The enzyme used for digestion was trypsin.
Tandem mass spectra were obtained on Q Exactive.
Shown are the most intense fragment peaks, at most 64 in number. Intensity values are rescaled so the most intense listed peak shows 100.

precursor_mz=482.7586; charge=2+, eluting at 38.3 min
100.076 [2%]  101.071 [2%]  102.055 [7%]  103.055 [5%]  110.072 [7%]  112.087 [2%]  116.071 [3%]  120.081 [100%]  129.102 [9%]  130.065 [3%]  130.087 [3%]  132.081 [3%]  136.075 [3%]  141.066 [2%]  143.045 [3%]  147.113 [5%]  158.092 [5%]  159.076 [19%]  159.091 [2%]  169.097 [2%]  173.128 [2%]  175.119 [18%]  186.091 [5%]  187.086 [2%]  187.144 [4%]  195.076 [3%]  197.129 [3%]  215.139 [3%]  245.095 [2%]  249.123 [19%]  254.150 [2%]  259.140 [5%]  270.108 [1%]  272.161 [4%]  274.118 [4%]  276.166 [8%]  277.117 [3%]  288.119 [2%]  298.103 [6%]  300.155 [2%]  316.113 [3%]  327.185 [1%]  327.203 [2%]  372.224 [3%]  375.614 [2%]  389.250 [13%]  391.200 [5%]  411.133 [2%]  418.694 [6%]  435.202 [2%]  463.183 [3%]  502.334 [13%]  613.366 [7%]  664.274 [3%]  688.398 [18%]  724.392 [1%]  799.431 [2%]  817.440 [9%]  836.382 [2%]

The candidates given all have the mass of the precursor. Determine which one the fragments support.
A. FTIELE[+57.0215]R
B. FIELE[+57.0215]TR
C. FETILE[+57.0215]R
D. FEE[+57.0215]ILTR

D, that is, FEE[+57.0215]ILTR. The b and y ions that match come to 3 for A, 3 for B, 4 for C and 8 for D.

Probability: 0.90
Identified fragments: 102.055 -> E immonium, 112.087 -> R-NH3 immonium, 120.081 -> F immonium, 158.092 -> y1-NH3, 175.119 -> y1, 187.144 -> int(LT-CO), 197.129 -> int(LT-H2O), 215.139 -> int(LT), 249.123 -> a2, 259.140 -> y2-NH3, 272.161 -> int(E[+57.0215]I-CO), 276.166 -> y2, 277.117 -> b2, 288.119 -> int(EE[+57.0215]-CO), 298.103 -> int(EE[+57.0215]-H2O), 300.155 -> int(E[+57.0215]I), 316.113 -> int(EE[+57.0215]), 372.224 -> y3-NH3, 389.250 -> y3, 463.183 -> b3, 502.334 -> y4, 688.398 -> y5, 799.431 -> y6-H2O, 817.440 -> y6